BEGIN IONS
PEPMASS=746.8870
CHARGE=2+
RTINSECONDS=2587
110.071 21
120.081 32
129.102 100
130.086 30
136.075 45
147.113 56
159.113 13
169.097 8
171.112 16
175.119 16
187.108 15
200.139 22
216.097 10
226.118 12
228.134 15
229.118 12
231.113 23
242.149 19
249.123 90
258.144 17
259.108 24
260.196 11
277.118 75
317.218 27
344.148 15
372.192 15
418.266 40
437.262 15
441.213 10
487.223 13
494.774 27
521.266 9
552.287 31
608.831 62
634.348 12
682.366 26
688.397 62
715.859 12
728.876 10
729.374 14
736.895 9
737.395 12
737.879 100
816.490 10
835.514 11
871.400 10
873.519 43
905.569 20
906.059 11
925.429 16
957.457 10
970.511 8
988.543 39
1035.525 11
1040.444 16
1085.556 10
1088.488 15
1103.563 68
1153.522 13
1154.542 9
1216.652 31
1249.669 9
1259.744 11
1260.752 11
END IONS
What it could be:
- EFLDDGKGNVTGIK: 99%
Mods: none | Chemical formula: C65H105N17O23 | Precursor error: +1.7 ppm | Share of listed intensity explained: 69% | Cleavages seen: 11 of 13 | Observed mass: 1491.759 Da
Fragment assignments: {"129.102": "y(1)-H2O", "737.879": "prec-H2O++", "249.123": "a(2)", "277.118": "b(2)", "1103.563": "y(11)", "688.397": "y(7)", "608.831": "y(12)++", "147.113": "y(1)", "873.519": "y(9)", "418.266": "y(4)", "988.543": "y(10)", "120.081": "imm. F", "552.287": "y(11)++", "1216.652": "y(12)", "130.086": "y(1)-NH3", "494.774": "y(10)++", "317.218": "y(3)", "682.366": "y(13)++", "259.108": "b(2)-H2O", "258.144": "int. VTG", "171.112": "int. GI", "437.262": "y(9)++", "372.192": "b(3)-H2O", "344.148": "int. LDD", "487.223": "b(4)-H2O", "229.118": "int. LD", "260.196": "y(2)", "816.490": "y(8)", "1085.556": "y(11)-H2O"}

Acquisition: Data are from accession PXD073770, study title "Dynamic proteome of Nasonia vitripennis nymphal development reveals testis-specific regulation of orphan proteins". In terms of species, the sample is from Nasonia vitripennis. Proteolytic enzyme: trypsin. Tandem mass spectra were obtained on Q Exactive HF.